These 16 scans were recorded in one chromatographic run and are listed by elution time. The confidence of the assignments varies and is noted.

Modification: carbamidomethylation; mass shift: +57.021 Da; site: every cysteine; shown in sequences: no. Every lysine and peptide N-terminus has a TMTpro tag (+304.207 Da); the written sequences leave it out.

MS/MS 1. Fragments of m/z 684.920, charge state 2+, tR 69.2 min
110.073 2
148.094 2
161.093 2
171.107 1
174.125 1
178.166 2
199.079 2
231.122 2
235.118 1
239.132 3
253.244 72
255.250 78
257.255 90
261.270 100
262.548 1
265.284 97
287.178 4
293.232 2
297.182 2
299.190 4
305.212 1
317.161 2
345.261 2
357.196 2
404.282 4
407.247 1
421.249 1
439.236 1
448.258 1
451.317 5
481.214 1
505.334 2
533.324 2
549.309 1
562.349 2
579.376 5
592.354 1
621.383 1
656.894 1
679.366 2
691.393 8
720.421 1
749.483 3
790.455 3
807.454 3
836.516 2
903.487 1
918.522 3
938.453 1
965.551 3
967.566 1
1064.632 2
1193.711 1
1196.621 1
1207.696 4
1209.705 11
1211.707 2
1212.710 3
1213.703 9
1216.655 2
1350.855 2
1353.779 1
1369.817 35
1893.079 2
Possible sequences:
1. VESAVQK | 90%
Intensity explained: 7%
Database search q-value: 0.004
Observed mass: 1367.825 Da
Peak identities: 305.21 is cleaved tag | 404.28 is b1 | 451.32 is y1 | 505.33 is a2 | 533.32 is b2 | 562.35 is y2-17 | 579.38 is y2 | 592.35 is a3 | 691.39 is b4 | 749.48 is y4 | 790.46 is b5 | 836.52 is y5 | 918.52 is b6 | 965.55 is y6

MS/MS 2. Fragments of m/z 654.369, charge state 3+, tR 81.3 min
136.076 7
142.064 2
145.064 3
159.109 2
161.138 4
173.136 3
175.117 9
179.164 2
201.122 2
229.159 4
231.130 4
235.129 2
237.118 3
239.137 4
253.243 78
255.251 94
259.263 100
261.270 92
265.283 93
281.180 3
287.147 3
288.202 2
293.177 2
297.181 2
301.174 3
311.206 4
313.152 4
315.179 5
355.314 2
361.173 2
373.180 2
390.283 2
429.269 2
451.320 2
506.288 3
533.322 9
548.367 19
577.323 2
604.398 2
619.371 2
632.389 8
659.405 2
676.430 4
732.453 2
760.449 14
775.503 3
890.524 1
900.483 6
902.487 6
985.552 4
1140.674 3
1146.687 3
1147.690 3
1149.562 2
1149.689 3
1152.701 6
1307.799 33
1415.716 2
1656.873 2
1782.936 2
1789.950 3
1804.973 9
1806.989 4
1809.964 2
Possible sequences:
1. SNLSDKYQELR | 90%
Intensity explained: 4%
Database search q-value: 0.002
From protein: Vacuolar protein sorting 37C (Vps37c, G3IM56)
Observed mass: 1960.085 Da
Peak identities: 136.08 is immonium Y | 175.12 is y1 | 288.20 is y2 | 506.29 is b2 | 619.37 is b3 | 1140.67 is y6 | 1656.87 is b9-17

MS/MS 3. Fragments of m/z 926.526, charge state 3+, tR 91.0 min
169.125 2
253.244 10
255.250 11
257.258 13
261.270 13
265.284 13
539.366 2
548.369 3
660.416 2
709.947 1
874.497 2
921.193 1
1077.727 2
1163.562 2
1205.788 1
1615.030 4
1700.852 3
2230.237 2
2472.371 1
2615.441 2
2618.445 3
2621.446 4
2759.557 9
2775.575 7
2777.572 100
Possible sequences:
1. ELNNVCEPVVNQPKPK | 90%
Intensity explained: 58%
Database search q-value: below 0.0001
Observed mass: 2776.556 Da
Peak identities: 539.37 is y4^2 | 548.37 is y2 | 660.42 is y6^2 | 709.95 is y7^2 | 874.50 is b5 | 1077.73 is y4 | 1163.56 is b7 | 1205.79 is y5 | 1615.03 is y9 | 1700.85 is b12 | 2230.24 is b14 | 2777.57 is precursor

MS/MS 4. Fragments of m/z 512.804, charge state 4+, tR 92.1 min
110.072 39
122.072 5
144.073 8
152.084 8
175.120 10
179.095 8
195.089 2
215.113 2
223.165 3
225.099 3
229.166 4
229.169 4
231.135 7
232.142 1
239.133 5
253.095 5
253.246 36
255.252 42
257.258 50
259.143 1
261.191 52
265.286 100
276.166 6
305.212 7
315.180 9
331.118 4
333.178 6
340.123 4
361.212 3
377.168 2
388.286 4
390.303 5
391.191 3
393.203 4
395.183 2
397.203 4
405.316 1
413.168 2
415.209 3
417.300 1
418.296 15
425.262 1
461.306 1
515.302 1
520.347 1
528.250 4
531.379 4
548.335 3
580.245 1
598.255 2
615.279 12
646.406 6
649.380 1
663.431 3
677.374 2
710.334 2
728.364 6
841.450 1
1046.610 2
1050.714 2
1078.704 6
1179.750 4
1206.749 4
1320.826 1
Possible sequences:
1. LIDKEIISHDTR | 99%
Intensity explained: 25%
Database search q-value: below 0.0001
Observed mass: 2047.187 Da
Peak identities: 110.07 is immonium H | 175.12 is y1 | 276.17 is y2 | 305.21 is cleaved tag | 340.12 is internal SHD | 390.30 is a1 | 391.19 is y3 | 418.30 is b1 | 528.25 is y4 | 531.38 is b2 | 598.26 is y5-17 | 615.28 is y5 | 646.41 is b3 | 677.37 is internal DKE | 728.36 is y6 | 841.45 is y7 | 1050.71 is a4 | 1078.70 is b4 | 1320.83 is b6

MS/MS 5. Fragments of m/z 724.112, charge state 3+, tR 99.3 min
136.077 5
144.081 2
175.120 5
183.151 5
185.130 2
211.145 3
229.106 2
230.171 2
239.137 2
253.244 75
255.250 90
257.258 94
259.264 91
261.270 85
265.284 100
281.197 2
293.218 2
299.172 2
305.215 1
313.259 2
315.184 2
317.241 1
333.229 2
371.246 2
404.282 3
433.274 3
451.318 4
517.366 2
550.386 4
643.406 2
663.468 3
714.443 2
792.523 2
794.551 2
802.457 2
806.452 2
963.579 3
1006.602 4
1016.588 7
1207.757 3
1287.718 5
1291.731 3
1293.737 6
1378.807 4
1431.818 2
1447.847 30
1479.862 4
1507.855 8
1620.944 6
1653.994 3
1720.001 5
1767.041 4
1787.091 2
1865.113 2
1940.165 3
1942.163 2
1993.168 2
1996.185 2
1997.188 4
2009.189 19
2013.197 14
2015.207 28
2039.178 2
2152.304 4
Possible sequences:
1. VLKEEGNELVK | 90%
Intensity explained: 7%
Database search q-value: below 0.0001
Observed mass: 2169.314 Da
Peak identities: 305.22 is cleaved tag | 404.28 is b1 | 451.32 is y1 | 517.37 is b2 | 550.39 is y2 | 663.47 is y3 | 792.52 is y4 | 802.46 is b9-17^2 | 963.58 is y6 | 1207.76 is b5 | 1378.81 is b7 | 1479.86 is a8 | 1507.86 is b8 | 1620.94 is b9 | 1720.00 is b10 | 1767.04 is y10
Probably co-isolated: QPLALNVAYR (2+), giving 175.12 is y1 | 643.41 is b3 | 714.44 is b4 | 806.45 is y7 | 1016.59 is y9

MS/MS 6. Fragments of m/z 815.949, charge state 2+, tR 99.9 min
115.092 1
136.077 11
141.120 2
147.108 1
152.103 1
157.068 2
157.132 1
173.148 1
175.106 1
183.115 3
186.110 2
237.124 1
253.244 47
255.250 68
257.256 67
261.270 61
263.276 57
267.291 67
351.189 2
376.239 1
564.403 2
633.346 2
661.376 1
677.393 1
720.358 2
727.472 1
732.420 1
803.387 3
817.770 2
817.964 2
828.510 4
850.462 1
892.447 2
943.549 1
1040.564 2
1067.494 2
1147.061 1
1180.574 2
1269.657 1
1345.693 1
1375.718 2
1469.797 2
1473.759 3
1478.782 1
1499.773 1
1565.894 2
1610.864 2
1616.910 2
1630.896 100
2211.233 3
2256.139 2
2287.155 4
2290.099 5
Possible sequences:
1. GYYDTYLK | 90%
Intensity explained: 23%
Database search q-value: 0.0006
From protein: 5-formyltetrahydrofolate cyclo-ligase (Mthfs, G3GTB3)
Observed mass: 1629.883 Da
Peak identities: 136.08 is immonium Y | 564.40 is y2 | 727.47 is y3 | 803.39 is b4 | 828.51 is y4 | 943.55 is y5 | 1067.49 is b6 | 1180.57 is b7 | 1269.66 is y7 | 1630.90 is precursor

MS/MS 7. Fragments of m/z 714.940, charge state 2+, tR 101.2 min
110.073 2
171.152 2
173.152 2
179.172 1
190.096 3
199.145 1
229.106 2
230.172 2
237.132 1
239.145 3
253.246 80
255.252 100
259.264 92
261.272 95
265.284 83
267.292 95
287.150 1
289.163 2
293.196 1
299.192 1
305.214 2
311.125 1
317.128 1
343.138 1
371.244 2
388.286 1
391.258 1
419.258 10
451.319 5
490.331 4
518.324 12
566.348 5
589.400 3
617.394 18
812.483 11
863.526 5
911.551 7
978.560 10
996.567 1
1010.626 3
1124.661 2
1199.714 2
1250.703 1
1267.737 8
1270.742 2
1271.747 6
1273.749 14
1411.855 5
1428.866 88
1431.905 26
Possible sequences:
1. NVVVFDK | 90%
Intensity explained: 22%
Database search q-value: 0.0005
Observed mass: 1427.865 Da
Peak identities: 305.21 is cleaved tag | 391.26 is a1 | 419.26 is b1 | 451.32 is y1 | 490.33 is a2 | 518.32 is b2 | 566.35 is y2 | 589.40 is a3 | 617.39 is b3 | 812.48 is y4 | 863.53 is b5 | 911.55 is y5 | 978.56 is b6 | 1010.63 is y6 | 1428.87 is precursor

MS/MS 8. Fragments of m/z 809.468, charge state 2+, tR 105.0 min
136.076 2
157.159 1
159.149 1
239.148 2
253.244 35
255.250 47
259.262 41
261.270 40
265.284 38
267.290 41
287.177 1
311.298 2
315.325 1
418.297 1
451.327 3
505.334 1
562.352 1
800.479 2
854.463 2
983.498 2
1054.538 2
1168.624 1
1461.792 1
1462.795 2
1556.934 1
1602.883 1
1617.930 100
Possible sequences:
1. LSGYEEALK | 90%
Intensity explained: 31%
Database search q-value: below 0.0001
From protein: Cytoskeleton-associated protein 5 (Ckap5, A0A8C2M2M6)
Observed mass: 1616.921 Da
Peak identities: 136.08 is immonium Y | 418.30 is b1 | 451.33 is y1 | 505.33 is b2 | 562.35 is b3 | 800.48 is precursor-18^2 | 854.46 is b5 | 983.50 is b6 | 1054.54 is b7 | 1617.93 is precursor

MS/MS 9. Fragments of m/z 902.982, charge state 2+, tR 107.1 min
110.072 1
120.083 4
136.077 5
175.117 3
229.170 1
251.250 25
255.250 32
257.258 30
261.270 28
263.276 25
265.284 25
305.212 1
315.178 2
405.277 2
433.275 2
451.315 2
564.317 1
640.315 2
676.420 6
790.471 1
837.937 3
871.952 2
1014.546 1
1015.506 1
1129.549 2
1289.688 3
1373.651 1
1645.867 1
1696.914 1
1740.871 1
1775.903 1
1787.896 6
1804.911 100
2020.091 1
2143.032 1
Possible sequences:
1. GYDMLMNPQK | 90%
Intensity explained: 6%
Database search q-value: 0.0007
From protein: Protein arginine methyltransferase NDUFAF7 (Ndufaf7, A0A9J7GFV5)
Observed mass: 1803.949 Da
Peak identities: 136.08 is immonium Y | 305.21 is cleaved tag | 451.32 is y1 | 640.32 is b3 | 676.42 is y3 | 790.47 is y4 | 1015.51 is b6 | 1129.55 is b7

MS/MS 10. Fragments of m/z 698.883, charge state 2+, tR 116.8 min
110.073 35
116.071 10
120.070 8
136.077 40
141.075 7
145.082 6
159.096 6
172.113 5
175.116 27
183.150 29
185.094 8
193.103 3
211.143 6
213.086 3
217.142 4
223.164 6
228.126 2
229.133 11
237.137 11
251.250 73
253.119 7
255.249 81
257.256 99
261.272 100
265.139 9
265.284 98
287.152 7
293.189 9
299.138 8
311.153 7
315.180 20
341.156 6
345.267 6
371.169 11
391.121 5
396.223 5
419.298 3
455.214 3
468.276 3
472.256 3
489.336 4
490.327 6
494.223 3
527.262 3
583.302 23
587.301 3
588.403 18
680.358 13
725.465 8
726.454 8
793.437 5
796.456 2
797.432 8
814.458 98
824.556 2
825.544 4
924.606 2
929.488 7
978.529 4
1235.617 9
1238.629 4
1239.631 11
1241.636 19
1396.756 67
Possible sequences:
1. YDPINAMLR | 99%
Intensity explained: 27%
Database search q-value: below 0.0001
From protein: Growth hormone-inducible transmembrane protein (Ghitm, G3HLR4)
Observed mass: 1395.751 Da
Peak identities: 136.08 is immonium Y | 175.12 is y1 | 396.22 is internal PINA | 468.28 is b1 | 527.26 is internal PINAM | 583.30 is b2 | 587.30 is y5-17 | 680.36 is b3 | 793.44 is b4 | 797.43 is y7-17 | 814.46 is y7 | 929.49 is y8 | 978.53 is b6 | 1396.76 is precursor

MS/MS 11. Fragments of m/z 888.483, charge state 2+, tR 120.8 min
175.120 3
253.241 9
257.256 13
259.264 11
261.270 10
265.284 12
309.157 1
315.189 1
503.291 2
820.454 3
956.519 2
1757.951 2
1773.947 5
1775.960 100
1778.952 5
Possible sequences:
1. ICELPGLADQVTR | 90%
Intensity explained: 61%
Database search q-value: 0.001
From protein: Mitochondrial antiviral-signaling protein (Mavs, A0A9J7G5L5)
Observed mass: 1774.951 Da
Peak identities: 175.12 is y1 | 503.29 is y4 | 820.45 is b4 | 956.52 is y9 | 1775.96 is precursor

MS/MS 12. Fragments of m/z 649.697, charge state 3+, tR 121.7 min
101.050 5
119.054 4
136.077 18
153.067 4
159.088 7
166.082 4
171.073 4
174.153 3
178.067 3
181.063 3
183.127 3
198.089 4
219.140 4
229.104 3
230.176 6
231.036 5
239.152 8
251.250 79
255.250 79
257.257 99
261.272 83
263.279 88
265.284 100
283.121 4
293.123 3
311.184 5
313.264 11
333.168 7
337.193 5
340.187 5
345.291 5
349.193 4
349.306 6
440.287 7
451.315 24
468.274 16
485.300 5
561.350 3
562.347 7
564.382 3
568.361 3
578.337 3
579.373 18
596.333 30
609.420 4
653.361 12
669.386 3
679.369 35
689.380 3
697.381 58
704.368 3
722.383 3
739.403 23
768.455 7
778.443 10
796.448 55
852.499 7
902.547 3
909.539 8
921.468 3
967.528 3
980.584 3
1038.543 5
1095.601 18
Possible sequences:
1. YQTVIADICQK | 99%
Intensity explained: 34%
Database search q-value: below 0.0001
Observed mass: 1946.069 Da
Peak identities: 136.08 is immonium Y | 440.29 is a1 | 451.32 is y1 | 468.27 is b1 | 562.35 is y2-17 | 578.34 is b2-18 | 579.37 is y2 | 596.33 is b2 | 669.39 is a3 | 679.37 is b3-18 | 697.38 is b3 | 722.38 is y3-17 | 739.40 is y3 | 768.46 is a4 | 778.44 is b4-18 | 796.45 is b4 | 852.50 is y4 | 909.54 is b5 | 967.53 is y5 | 980.58 is b6 | 1038.54 is y6 | 1095.60 is b7

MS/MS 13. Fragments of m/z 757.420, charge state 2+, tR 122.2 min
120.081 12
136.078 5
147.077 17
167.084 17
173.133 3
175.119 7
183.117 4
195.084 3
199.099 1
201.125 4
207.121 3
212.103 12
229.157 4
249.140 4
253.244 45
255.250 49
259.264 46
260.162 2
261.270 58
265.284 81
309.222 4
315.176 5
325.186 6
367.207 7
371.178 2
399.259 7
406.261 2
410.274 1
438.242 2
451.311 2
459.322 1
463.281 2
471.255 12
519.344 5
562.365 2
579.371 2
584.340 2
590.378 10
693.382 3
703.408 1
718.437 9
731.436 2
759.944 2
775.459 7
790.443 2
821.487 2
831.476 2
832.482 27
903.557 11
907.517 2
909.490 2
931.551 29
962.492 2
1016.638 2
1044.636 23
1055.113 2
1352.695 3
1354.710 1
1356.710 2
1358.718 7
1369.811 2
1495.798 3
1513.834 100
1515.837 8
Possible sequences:
1. CVESLSFIVR | 60%
Observed mass: 1512.825 Da
Peak identities: 120.08 is immonium F | 175.12 is y1 | 821.49 is y7 | 962.49 is b6-18 | 1513.83 is precursor

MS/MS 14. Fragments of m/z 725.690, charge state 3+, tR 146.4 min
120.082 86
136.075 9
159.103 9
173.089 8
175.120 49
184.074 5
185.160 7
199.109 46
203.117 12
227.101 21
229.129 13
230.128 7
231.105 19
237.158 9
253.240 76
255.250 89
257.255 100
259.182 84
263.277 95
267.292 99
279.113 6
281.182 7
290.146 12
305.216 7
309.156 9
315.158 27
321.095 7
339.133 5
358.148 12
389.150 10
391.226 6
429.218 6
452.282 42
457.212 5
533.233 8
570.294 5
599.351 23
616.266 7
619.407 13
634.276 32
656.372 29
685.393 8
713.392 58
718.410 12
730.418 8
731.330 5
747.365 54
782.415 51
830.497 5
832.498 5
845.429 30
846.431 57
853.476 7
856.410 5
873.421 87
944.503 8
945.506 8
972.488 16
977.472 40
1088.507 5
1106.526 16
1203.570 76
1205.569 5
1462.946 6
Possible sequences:
1. FFGGCVPEMVLTQDDR | 99%
Intensity explained: 49%
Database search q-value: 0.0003
From protein: Methionine--tRNA ligase, cytoplasmic (Mars1, G3HW44)
Observed mass: 2174.048 Da
Peak identities: 120.08 is immonium F | 175.12 is y1 | 199.11 is internal PE-28 | 227.10 is internal PE | 290.15 is y2 | 305.22 is cleaved tag | 452.28 is b1 | 457.21 is internal VPEM | 533.23 is y4 | 570.29 is internal PEMVL | 599.35 is b2 | 616.27 is y5-18 | 634.28 is y5 | 656.37 is b3 | 713.39 is b4 | 747.37 is y6 | 845.43 is a5 | 846.43 is y7 | 873.42 is b5 | 944.50 is a6 | 945.51 is a6 isotope | 972.49 is b6 | 977.47 is y8 | 1088.51 is y9-18 | 1106.53 is y9 | 1203.57 is y10

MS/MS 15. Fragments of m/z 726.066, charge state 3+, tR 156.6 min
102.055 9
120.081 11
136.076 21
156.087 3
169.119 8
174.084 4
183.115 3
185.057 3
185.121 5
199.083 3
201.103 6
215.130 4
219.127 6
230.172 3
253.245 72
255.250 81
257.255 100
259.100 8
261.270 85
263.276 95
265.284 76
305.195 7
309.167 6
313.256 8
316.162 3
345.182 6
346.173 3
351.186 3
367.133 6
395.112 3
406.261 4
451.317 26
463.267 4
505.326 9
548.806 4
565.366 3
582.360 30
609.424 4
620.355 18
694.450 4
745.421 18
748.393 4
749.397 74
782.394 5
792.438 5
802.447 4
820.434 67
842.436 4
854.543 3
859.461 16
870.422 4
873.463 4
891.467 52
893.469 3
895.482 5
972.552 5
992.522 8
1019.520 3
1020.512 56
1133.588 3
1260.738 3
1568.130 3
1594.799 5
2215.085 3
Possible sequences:
1. TVDEAAELALNYMK | 99%
Intensity explained: 39%
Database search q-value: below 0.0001
Observed mass: 2175.176 Da
Peak identities: 102.06 is immonium E | 136.08 is immonium Y | 406.26 is b1 | 451.32 is y1 | 505.33 is b2 | 582.36 is y2 | 620.36 is b3 | 745.42 is y3 | 749.40 is b4 | 792.44 is a5 | 820.43 is b5 | 842.44 is y4-17 | 859.46 is y4 | 873.46 is b6-18 | 891.47 is b6 | 972.55 is y5 | 992.52 is a7 | 1020.51 is b7 | 1133.59 is b8

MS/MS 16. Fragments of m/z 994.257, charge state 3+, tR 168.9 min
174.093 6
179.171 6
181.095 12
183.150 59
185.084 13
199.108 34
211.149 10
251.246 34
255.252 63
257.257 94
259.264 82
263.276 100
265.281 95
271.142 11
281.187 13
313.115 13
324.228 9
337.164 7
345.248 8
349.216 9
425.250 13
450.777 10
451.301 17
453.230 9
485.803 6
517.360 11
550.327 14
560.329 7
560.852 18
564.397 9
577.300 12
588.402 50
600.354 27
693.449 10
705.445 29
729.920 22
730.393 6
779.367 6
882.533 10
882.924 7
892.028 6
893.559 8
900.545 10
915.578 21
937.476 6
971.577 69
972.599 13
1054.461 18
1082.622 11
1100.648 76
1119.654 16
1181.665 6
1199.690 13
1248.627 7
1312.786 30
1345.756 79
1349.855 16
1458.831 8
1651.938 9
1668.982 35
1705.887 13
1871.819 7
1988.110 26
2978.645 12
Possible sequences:
1. VIAPTNAEVLPILPEPESLELK | 99%
Intensity explained: 33%
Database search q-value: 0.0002
From protein: MAP kinase-activating death domain protein (Madd, A0A9J7G7G9)
Observed mass: 2979.749 Da
Peak identities: 324.23 is internal LPI | 517.36 is b2 | 560.33 is y7^2 | 564.40 is y2 | 588.40 is b3 | 693.45 is y3 | 729.92 is y10^2 | 882.53 is b6-18 | 893.56 is y5 | 900.55 is b6 | 971.58 is b7 | 1082.62 is b8-18 | 1100.65 is b8 | 1119.65 is y7 | 1181.67 is b9-18 | 1199.69 is b9 | 1312.79 is b10 | 1345.76 is y9 | 1458.83 is y10 | 1651.94 is y12-17 | 1668.98 is y12

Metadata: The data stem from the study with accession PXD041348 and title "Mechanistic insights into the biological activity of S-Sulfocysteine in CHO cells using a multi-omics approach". Sample organism: Cricetulus griseus. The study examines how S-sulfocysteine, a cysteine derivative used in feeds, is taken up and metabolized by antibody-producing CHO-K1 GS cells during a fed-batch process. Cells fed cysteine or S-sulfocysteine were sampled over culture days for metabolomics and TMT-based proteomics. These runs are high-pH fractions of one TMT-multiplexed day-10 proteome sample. Recorded for this sample: run type: fraction series; strain: CHO-K1 GS; material: cells; extract: tryptic peptides, high pH reversed-phase fraction; fraction: fraction 3. Cleavage enzyme: trypsin. Mass spectrometer: timsTOF Pro.